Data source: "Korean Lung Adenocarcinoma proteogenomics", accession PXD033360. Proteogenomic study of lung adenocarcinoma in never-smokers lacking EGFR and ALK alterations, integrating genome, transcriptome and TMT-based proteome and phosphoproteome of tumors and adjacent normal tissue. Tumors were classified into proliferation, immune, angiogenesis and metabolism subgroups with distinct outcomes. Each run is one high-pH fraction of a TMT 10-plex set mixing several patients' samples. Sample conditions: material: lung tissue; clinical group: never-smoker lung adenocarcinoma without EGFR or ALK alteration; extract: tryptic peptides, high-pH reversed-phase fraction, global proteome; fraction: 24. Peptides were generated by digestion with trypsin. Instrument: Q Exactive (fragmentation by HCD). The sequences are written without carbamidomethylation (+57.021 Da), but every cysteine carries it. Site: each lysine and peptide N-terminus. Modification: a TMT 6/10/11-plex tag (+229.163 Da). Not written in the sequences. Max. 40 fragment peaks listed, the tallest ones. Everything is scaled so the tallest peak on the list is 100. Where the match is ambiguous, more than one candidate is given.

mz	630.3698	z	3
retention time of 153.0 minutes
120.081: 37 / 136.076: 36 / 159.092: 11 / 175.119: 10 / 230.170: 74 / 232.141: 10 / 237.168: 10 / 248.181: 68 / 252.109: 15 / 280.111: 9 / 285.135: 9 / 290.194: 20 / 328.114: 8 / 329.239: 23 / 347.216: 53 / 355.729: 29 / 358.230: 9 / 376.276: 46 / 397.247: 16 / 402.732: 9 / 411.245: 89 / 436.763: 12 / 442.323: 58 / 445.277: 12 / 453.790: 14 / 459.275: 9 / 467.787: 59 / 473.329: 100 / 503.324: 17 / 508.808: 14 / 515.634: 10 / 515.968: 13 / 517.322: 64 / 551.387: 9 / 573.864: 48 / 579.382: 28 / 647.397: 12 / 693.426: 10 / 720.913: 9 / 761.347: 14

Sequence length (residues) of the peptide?
15 residues long.

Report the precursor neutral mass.
Mass (neutral) 1888.088 Da, computed as (m/z − 1.00728) × 3.

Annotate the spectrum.
ion	m/z
imm F	120.081
intact tag	230.170
HN internal	252.109
FH internal	285.135
b3++	290.194
b1	329.239
b4++	347.216
b5-NH3++	402.732
b5++	411.245
b2	442.323
b6-NH3++	459.275
b6++	467.787
b7-NH3++	508.808
b7++	517.322
a3	551.387
b8++	573.864
b3	579.382
b9++	647.397
b4	693.426

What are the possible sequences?
VLHNQLVLFHNAIAA, probability 99%

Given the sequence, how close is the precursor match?
The theoretical m/z is 630.3701, which gives an error of -0.5 ppm.

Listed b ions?
b1, b2, b3, b4, b5, b6, b7, b8 and b9.